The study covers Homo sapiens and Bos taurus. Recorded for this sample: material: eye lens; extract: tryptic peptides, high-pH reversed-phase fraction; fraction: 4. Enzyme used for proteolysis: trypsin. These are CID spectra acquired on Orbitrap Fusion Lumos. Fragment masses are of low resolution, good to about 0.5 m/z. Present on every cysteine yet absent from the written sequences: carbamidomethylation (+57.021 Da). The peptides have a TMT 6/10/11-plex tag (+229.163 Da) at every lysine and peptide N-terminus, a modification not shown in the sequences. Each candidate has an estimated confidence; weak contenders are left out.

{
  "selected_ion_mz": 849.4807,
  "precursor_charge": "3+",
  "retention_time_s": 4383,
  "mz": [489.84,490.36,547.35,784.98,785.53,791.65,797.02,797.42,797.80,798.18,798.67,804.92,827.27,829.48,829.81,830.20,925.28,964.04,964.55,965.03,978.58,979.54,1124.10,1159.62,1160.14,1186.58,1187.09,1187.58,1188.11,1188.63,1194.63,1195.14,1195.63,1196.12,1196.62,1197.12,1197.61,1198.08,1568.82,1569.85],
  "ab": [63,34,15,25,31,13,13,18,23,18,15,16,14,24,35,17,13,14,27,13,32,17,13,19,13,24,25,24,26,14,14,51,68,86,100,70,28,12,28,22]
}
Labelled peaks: y6 (978.58) | y6++ (489.84) | y7++ (547.35) | y15++ (1124.10) | b10 (1568.82) | b10++ (784.98) | b11++ (964.04) | b15++ (1187.09) | b15+++ (791.65) | b7-H2O (1159.62) | y6 13C (979.54) | b10 13C (1569.85)
Sequences that fit:
- AGTKITFFEDKNFQGR: 90%
Modified residues: only the fixed ones
Formula: C108[13C]12H187N26[15N]3O31
Theoretical neutral mass: 2545.4261 Da
Backbone bonds with an ion: 5 of 15
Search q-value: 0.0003
Taxon: Bos taurus
Precursor neutral mass: 2545.420 Da